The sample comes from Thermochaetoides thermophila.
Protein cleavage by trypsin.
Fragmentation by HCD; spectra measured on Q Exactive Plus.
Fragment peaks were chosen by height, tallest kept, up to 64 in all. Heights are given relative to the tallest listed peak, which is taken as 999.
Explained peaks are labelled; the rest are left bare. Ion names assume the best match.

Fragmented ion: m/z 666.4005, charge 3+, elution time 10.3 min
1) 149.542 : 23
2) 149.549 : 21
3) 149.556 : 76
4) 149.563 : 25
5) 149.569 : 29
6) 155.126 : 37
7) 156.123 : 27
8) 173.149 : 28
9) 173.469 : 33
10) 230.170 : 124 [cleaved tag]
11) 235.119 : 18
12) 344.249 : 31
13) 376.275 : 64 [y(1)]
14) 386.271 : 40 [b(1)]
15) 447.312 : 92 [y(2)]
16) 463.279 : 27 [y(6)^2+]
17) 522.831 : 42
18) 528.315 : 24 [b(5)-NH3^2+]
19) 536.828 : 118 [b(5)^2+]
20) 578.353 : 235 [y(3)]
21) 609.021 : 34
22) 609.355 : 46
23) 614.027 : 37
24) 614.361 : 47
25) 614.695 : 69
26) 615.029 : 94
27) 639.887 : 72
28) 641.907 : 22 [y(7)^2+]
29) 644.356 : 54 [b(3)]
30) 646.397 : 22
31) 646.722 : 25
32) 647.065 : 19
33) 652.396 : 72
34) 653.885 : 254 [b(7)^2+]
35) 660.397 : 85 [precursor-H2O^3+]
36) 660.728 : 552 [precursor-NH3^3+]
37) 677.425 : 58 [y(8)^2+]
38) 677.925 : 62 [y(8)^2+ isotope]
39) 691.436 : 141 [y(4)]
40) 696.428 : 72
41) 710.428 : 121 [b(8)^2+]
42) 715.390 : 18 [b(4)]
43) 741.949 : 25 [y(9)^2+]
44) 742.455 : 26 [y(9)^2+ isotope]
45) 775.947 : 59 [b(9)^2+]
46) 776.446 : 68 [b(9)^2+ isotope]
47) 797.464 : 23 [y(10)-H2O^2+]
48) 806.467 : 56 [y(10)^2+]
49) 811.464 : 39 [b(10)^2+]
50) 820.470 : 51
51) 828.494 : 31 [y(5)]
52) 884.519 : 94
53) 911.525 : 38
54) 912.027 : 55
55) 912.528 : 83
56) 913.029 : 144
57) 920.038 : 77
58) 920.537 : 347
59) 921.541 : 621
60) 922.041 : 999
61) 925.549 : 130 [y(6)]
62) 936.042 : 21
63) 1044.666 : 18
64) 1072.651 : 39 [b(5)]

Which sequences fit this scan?
1. [TMT6plex]-REEAK[TMT6plex]PHIMAK[TMT6plex]: high, 99%

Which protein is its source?
2-methylcitrate dehydratase-like protein (CTHT_0013170, G0S1D1, Chaetomium thermophilum), residues 508 to 518.

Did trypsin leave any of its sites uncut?
1, namely after R1.

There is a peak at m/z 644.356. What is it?
That peak, m/z 644.356, is b(3): the first 3 residues (REE), charge 1+.

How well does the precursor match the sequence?
Referenced to the computed m/z of 666.4026, the error is -3.2 ppm.